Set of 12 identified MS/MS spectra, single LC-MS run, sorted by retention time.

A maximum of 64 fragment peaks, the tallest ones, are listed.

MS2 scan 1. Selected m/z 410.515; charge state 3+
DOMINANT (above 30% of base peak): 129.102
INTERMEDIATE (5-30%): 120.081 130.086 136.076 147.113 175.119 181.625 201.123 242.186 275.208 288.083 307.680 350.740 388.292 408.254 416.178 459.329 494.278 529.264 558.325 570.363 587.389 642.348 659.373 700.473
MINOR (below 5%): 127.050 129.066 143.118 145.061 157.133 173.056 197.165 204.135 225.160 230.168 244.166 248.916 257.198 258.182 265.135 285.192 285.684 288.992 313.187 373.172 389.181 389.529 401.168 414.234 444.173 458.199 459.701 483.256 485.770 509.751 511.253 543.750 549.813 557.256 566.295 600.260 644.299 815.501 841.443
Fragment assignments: y(1)+ +K (147.113), y(2)+ +G (204.135), y(5)+ +STH (529.264), y(5)++ (265.135), y(6)+ +D (644.299), y(1)-H2O+ (129.102), y(1)-NH3+ (130.086), y(5)-H2O+ (511.253), y(8)-NH3++ (459.701), precursor-CH4SO+++ (389.181), F immonium (120.081), Y immonium (136.076)
Candidate: M(ox)FQYDSTHGK
Probability: 90%
Also possible: none
Mods: oxidation on M1
Probable second peptide in the scan: LKGDDLQAIKK [z=3] - b(2)+ (242.186), y(2)+ (275.208), y(3)+ (388.292), b(4)+ (414.234), y(4)+ (459.329), y(5)+ (587.389), b(6)+ (642.348), y(6)+ (700.473), y(7)+ (815.501), b(8)+ (841.443)

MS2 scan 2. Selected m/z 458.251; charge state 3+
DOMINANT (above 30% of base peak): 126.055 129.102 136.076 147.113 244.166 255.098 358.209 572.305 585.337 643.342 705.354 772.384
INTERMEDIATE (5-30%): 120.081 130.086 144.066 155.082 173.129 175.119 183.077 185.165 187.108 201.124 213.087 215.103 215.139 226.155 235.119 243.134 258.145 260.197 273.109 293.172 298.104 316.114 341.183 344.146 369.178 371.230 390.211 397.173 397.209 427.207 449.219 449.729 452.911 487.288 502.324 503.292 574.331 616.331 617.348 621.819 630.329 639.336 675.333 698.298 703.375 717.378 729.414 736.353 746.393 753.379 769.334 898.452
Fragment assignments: y(1)+ +K (147.113), y(2)+ +L (260.197), y(4)+ +LE (502.324), y(5)+ +D (617.348), y(6)+ +E (746.393), y(10)++ (630.329), y(1)-H2O+ (129.102), y(1)-NH3+ (130.086), y(3)-H2O+ (371.230), y(10)-NH3++ (621.819), b(7)-H2O++ (427.207)
Candidate: LKQEQEDLELK
Probability: 90%
Also possible: none
Mods: none

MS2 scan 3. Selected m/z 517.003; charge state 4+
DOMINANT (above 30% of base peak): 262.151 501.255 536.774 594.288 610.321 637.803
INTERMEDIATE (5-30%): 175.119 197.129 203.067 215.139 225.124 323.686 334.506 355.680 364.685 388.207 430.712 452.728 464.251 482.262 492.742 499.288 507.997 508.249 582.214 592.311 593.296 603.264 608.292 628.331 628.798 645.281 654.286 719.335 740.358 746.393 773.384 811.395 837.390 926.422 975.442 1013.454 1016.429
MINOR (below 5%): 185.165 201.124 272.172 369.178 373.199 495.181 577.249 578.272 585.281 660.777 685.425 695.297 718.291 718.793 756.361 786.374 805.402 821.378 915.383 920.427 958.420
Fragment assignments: y(1)+ +R (175.119), y(2)+ +S (262.151), y(5)++ +IRD (323.686), y(6)++ +E (388.207), y(7)++ +E (452.728), y(8)++ +P (501.255), y(8)+++ (334.506), y(9)++ +A (536.774), y(10)++ +D (594.288), y(11)++ +S (637.803), y(12)++ +Y (719.335), y(15)+++ +KEQ (608.292), b(5)+ (628.331), y(8)-NH3++ (492.742), y(10)-H2O++ (585.281), y(11)-H2O++ (628.798), b(2)-H2O+ (225.124), b(4)-H2O+ (482.262), b(5)-H2O+ (610.321), b(6)-H2O+ (773.384), b(7)-H2O++ (430.712), b(8)-H2O+ (975.442), a(2)+ (215.139), internal SD (203.067), internal LKEQ (499.288), internal PEEIRD (740.358)
Candidate: ELKEQYSDAPEEIRDSR
Probability: 99%
Also possible: none
Mods: none
Protein's organism: Cricetulus griseus
Probable second peptide in the scan: ELPGHTGYLSC(cam)C(cam)R [z=3] - y(3)+ (495.181), y(4)+ (582.214), y(5)+ (695.297), y(7)+ (915.383), y(8)+ (1016.429)

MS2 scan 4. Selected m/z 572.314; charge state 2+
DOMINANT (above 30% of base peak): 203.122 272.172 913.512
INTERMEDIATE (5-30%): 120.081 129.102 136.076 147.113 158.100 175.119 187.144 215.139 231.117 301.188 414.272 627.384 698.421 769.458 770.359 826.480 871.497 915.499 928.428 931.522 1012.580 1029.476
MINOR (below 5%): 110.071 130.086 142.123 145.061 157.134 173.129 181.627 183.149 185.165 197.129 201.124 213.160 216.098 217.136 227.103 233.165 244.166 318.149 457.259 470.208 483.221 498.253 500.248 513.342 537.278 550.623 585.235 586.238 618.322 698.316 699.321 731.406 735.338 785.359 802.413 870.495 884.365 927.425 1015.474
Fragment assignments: y(1)+ +K (147.113), y(2)+ +P (244.166), y(3)+ +G (301.188), y(4)+ +I (414.272), y(5)+ +V (513.342), y(6)+ +N (627.384), y(7)+ +A (698.421), y(8)+ +A (769.458), y(9)+ +G (826.480), y(10)+ +S (913.512), y(10)++ (457.259), y(11)+ +V (1012.580), b(2)+ +MV (231.117), b(3)+ +S (318.149), y(1)-H2O+ (129.102), y(1)-NH3+ (130.086), a(2)+ (203.122), internal SG (145.061), internal VI-CO (185.165), internal VI (213.160), internal SGA (216.098)
Candidate: MVSGAANVIGPK
Probability: 99%
Also possible: none
Mods: none

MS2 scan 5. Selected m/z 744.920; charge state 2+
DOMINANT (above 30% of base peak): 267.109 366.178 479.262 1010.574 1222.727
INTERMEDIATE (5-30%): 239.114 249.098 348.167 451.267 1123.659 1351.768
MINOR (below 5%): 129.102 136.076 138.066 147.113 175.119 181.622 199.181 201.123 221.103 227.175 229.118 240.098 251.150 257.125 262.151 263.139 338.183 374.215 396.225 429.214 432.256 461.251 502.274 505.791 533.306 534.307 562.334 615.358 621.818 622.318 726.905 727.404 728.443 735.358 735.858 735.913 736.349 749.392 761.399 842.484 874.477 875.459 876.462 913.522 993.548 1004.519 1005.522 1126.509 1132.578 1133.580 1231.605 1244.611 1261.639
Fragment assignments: y(1)+ +R (175.119), y(3)+ +AQ (374.215), y(4)+ +Q (502.274), y(5)+ +I (615.358), y(6)+ +L (728.443), y(7)+ +N (842.484), y(8)+ +A (913.522), y(9)+ +P (1010.574), y(9)++ (505.791), y(10)+ +L (1123.659), y(10)++ (562.334), y(11)+ +V (1222.727), y(12)+ +E (1351.768), b(2)+ +HE (267.109), b(3)+ +V (366.178), b(4)+ +L (479.262), b(7)+ +PAN (761.399), b(8)+ +L (874.477), y(9)-NH3+ (993.548), b(2)-H2O+ (249.098), b(3)-H2O+ (348.167), b(4)-H2O+ (461.251), a(2)+ (239.114), a(3)+ (338.183), a(4)+ (451.267), precursor-H2O++ (735.913), internal LI-CO (199.181), internal EV-CO (201.123), internal LI (227.175), internal EV (229.118), internal LPAN (396.225)
Candidate: HEVLPANLIQAQR
Probability: 99%
Also possible: none
Mods: none

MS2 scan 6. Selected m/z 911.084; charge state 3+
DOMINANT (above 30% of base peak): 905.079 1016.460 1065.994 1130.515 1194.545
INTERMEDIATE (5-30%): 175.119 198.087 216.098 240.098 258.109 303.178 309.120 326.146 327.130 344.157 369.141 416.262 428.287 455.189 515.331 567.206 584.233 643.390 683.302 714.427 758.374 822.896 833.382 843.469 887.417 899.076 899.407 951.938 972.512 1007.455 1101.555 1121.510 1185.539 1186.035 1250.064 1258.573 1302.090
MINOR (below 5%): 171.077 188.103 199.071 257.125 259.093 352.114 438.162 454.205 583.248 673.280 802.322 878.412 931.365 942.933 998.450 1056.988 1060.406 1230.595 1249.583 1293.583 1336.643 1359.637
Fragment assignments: y(1)+ +R (175.119), y(2)+ +Q (303.178), y(3)+ +I (416.262), y(4)+ +V (515.331), y(5)+ +Q (643.390), y(6)+ +A (714.427), y(7)+ +E (843.469), y(8)+ +E (972.512), y(9)+ +E (1101.555), y(10)+ +E (1230.595), y(11)+ +E (1359.637), y(12)++ +R (758.374), y(13)++ +E (822.896), y(14)++ +E (887.417), y(15)++ +E (951.938), y(16)++ +E (1016.460), y(17)++ +V (1065.994), y(18)++ +E (1130.515), y(19)++ +Q (1194.545), y(20)++ +Q (1258.573), y(21)++ +S (1302.090), b(2)+ +QS (216.098), b(3)+ +Q (344.157), y(14)-H2O++ (878.412), y(15)-H2O++ (942.933), y(16)-H2O++ (1007.455), y(17)-H2O++ (1056.988), y(18)-H2O++ (1121.510), y(19)-H2O++ (1185.539), y(19)-NH3++ (1186.035), y(20)-NH3++ (1250.064), y(21)-NH3++ (1293.583), b(2)-H2O+ (198.087), b(2)-NH3+ (199.071), b(3)-H2O+ (326.146), b(3)-NH3+ (327.130), b(4)-H2O+ (454.205), b(4)-NH3+ (455.189), b(5)-H2O+ (583.248), b(5)-NH3+ (584.233), b(6)-NH3+ (683.302), a(2)+ (188.103), precursor-H2O+++ (905.079), internal QE-H2O (240.098), internal QQ (257.125), internal QE (258.109), internal EE (259.093)
Candidate: QSQQEVEEEEREEEEEAQVIQR
Probability: 99%
Also possible: none
Mods: none

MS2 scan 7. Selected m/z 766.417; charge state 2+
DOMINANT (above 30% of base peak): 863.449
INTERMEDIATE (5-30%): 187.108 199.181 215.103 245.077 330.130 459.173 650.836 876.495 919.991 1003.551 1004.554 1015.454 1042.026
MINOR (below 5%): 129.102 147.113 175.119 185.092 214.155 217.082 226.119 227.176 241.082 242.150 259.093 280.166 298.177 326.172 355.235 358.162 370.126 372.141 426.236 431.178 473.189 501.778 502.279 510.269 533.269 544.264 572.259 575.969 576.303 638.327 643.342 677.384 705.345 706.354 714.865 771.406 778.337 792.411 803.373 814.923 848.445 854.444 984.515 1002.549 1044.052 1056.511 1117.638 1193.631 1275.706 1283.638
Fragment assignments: y(1)+ +R (175.119), y(7)+ (876.495), y(8)+ +Q (1004.554), y(9)+ +L (1117.638), y(11)+ +GT (1275.706), b(6)-H2O+ (510.269), b(7)-H2O+ (638.327)
Candidate: AGQGTLQPSLYQIR
Probability: 90%
Also possible: none
Mods: none
Probable second peptide in the scan: LLQIIDRDGEEEEEEEEPLDESSVKK [z=4] - y(1)+ (147.113), b(2)+ (227.176), b(3)+ (355.235), y(6)+ (677.384), y(7)+ (792.411), y(9)+ (1002.549)

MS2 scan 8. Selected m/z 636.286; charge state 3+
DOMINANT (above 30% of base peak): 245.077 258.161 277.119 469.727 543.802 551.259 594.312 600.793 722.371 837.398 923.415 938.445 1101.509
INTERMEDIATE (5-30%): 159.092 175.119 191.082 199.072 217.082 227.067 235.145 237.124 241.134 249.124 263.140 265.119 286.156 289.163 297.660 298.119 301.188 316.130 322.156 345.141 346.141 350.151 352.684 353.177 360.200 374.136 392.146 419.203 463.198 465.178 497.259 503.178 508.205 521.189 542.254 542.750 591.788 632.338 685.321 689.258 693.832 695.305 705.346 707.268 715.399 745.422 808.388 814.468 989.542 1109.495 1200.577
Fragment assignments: y(1)+ +R (175.119), y(2)+ +N (289.163), y(3)+ +A (360.200), y(4)+ +H (497.259), y(5)+ +P (594.312), y(5)++ (297.660), y(6)+ +Q (722.371), y(7)+ +D (837.398), y(7)++ (419.203), y(8)+ +T (938.445), y(8)++ (469.727), y(9)+ +Y (1101.509), y(9)++ (551.259), y(10)+ +V (1200.577), y(10)++ (600.793), y(11)++ +W (693.832), b(2)+ +ED (245.077), b(3)+ +F (392.146), b(4)+ +E (521.189), b(5)+ +W (707.268), y(6)-NH3+ (705.346), y(6)-NH3++ (353.177), y(9)-H2O++ (542.254), y(9)-NH3++ (542.750), y(10)-H2O++ (591.788), y(11)-NH3++ (685.321), b(2)-H2O+ (227.067), b(3)-H2O+ (374.136), b(4)-H2O+ (503.178), b(5)-H2O+ (689.258), a(2)+ (217.082), internal VY-CO (235.145), internal YT-CO (237.124), internal FE-CO (249.124), internal WV-CO (258.161), internal VY (263.140), internal YT (265.119), internal FE (277.119), internal WV (286.156), internal EW-H2O (298.119), internal EW (316.130), internal TDQ (345.141), internal FEW (463.198), internal YTDQ (508.205), W immonium (159.092)
Candidate: EDFEWVYTDQPHANR
Probability: 99%
Also possible: none
Mods: none
Protein's organism: Cricetulus griseus
Probable second peptide in the scan: YWDLMNSSEK [z=2] - b(2)+ (350.151), b(3)+ (465.178), y(6)+ (695.305), y(7)+ (808.388), y(8)+ (923.415), y(9)+ (1109.495)

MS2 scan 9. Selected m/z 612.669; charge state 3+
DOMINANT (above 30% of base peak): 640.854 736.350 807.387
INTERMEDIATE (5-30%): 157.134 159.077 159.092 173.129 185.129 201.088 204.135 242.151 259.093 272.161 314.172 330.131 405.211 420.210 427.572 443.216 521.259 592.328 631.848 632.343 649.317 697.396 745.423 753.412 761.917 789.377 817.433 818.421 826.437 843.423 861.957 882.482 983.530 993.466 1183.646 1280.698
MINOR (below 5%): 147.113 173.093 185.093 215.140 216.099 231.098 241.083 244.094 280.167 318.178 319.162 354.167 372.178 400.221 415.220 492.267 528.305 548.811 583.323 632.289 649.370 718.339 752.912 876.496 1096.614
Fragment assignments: y(1)+ +K (147.113), y(3)+ +GN (318.178), y(4)+ +S (405.211), y(6)+ +NL (632.343), y(7)+ +L (745.423), y(8)+ +H (882.482), y(9)+ +T (983.530), y(9)++ (492.267), y(10)+ +L (1096.614), y(10)++ (548.811), y(11)+ +S (1183.646), y(11)++ (592.328), y(12)+ +P (1280.698), y(12)++ (640.854), y(13)++ +L (697.396), y(14)++ +E (761.917), y(15)++ +E (826.437), y(16)++ +A (861.957), b(2)+ +LA (185.129), b(3)+ +E (314.172), b(4)+ +E (443.216), y(11)-H2O++ (583.323), y(12)-H2O++ (631.848), y(14)-H2O++ (752.912), y(15)-H2O++ (817.433), a(2)+ (157.134), a(4)+ (415.220), internal AE-CO (173.093), internal PS (185.093), internal AE (201.088), internal LT (215.140), internal EE-CO (231.098), internal EE-H2O (241.083), internal EE (259.093), internal AEE (330.131), internal EEL-H2O (354.167), internal EEL (372.178), internal PSLTHL (649.370), y(14)-H2O++ isotope (753.412)
Candidate: LAEELPSLTHLNLSGNK
Probability: 99%
Also possible: none
Mods: none
Protein's organism: Cricetulus griseus
Probable second peptide in the scan: SALQSINEWASQTTDGK [z=3] - b(2)+ (159.077), y(2)+ (204.135), b(3)+ (272.161), y(3)+ (319.162), b(4)+ (400.221), y(4)+ (420.210), y(5)+ (521.259), y(6)+ (649.317), y(7)+ (736.350), y(8)+ (807.387), b(8)+ (843.423), y(9)+ (993.466)

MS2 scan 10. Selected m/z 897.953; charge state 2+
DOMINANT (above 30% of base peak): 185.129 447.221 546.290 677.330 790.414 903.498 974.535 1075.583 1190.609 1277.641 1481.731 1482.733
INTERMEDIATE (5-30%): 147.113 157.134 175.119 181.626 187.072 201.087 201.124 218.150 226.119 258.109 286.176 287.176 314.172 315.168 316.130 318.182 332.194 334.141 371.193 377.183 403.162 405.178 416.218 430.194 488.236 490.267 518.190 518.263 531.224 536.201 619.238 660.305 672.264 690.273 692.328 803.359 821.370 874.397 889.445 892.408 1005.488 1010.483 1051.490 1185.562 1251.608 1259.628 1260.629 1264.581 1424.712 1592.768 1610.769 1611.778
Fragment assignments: y(1)+ +K (147.113), y(2)+ +A (218.150), y(3)+ +N (332.194), y(4)+ +D (447.221), y(5)+ +V (546.290), y(6)+ +M (677.330), y(7)+ +I (790.414), y(8)+ +L (903.498), y(9)+ +A (974.535), y(10)+ +T (1075.583), y(11)+ +D (1190.609), y(12)+ +S (1277.641), y(13)+ +F (1424.712), y(14)+ +G (1481.731), y(15)+ +E (1610.769), b(2)+ +IA (185.129), b(3)+ +E (314.172), b(4)+ +G (371.193), b(5)+ +F (518.263), b(8)+ +SDT (821.370), b(9)+ +A (892.408), b(10)+ +L (1005.488), y(2)-NH3+ (201.124), y(3)-NH3+ (315.168), y(4)-NH3+ (430.194), y(6)-NH3+ (660.305), y(12)-H2O+ (1259.628), y(15)-H2O+ (1592.768), b(8)-H2O+ (803.359), b(9)-H2O+ (874.397), a(2)+ (157.134), a(3)+ (286.176), a(5)+ (490.267), precursor-NH3++ (889.445), internal EG (187.072), internal AE (201.087), internal AEG (258.109), internal EGF-H2O (316.130), internal EGF (334.141), internal AEGF (405.178), y(12)-H2O+ isotope (1260.629), y(14)+ isotope (1482.733), y(15)+ isotope (1611.778)
Candidate: IAEGFSDTALIMVDNAK
Probability: 99%
Also possible: none
Mods: none

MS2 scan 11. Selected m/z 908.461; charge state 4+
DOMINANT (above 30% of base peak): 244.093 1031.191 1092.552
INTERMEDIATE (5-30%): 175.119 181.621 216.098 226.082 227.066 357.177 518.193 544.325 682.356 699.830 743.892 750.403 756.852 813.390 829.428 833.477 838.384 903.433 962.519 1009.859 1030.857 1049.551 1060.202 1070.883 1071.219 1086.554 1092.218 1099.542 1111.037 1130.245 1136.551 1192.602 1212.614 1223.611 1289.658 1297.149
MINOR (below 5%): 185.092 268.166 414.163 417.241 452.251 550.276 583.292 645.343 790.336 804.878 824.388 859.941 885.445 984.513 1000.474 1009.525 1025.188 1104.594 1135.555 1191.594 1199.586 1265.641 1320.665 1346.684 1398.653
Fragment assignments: y(6)+ (750.403), y(19)++ (1111.037), y(21)++ +PK (1223.611), y(22)++ +F (1297.149), y(23)++ +V (1346.684), y(27)+++ (1030.857), y(29)+++ +PS (1092.218), b(2)+ +DQ (244.093), b(3)+ +I (357.177), b(28)+++ (1031.191), y(13)-H2O++ (804.878), b(2)-H2O+ (226.082), b(2)-NH3+ (227.066), a(2)+ (216.098), internal PGL (268.166), internal PSPGL (452.251), internal PSPGLM (583.292), internal PGLMVF (645.343), y(29)+++ isotope (1092.552)
Candidate: DQIPSPGLMVFPKPPSALEYTYSM(ox)SKPLTYEK
Probability: 90%
Also possible: none
Mods: oxidation on M24

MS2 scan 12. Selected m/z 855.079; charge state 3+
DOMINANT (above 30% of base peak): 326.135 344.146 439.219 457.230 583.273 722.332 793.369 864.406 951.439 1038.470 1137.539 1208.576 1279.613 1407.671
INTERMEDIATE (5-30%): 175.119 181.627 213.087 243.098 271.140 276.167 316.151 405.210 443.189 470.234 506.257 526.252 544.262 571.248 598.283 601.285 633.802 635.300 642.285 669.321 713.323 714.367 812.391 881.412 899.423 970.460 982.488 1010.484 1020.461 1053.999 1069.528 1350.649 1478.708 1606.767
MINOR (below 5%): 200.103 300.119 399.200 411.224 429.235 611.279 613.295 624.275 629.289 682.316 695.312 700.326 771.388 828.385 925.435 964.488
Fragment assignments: y(1)+ +R (175.119), y(2)+ +T (276.167), y(3)+ +E (405.210), y(4)+ +T (506.257), y(5)+ +E (635.300), y(6)+ +S (722.332), y(7)+ +A (793.369), y(8)+ +A (864.406), y(9)+ +S (951.439), y(10)+ +S (1038.470), y(11)+ +V (1137.539), y(12)+ +A (1208.576), y(13)+ +A (1279.613), y(14)+ +A (1350.649), y(15)+ +G (1407.671), y(16)+ +A (1478.708), y(18)+ +GA (1606.767), y(21)++ +GDA (925.435), y(23)++ +GL (1010.484), y(24)++ +S (1053.999), b(2)+ +(ac)-AE (243.098), b(3)+ +T (344.146), b(4)+ +L (457.230), b(5)+ +S (544.262), b(6)+ +G (601.285), b(7)+ +L (714.367), b(8)+ +G (771.388), y(10)-H2O+ (1020.461), b(3)-H2O+ (326.135), b(4)-H2O+ (439.219), b(5)-H2O+ (526.252), b(6)-H2O+ (583.273), a(3)+ (316.151), a(4)+ (429.235), internal AGA (200.103), internal AGAA (271.140)
Candidate: (ac)-AETLSGLGDAGAAGAAAVSSAASETETR
Probability: 99%
Also possible: none
Mods: acetylation on the N-terminus
Protein's organism: Cricetulus griseus

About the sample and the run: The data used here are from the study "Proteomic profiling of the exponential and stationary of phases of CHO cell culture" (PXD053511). In terms of species, the sample is from Cricetulus griseus. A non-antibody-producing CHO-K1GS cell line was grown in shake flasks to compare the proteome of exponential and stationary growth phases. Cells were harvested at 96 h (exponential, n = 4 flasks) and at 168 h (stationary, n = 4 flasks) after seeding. Sample conditions: strain: CHO-K1GS (non-antibody producing); material: cell pellet; medium: CD FortiCHO with 4 mM L-glutamine; treatment: cycloheximide before harvest; dose: 100 µg/ml for 5 min; time: 96 h (exponential phase). Protease used: trypsin. Spectra were recorded on Orbitrap Eclipse using HCD fragmentation.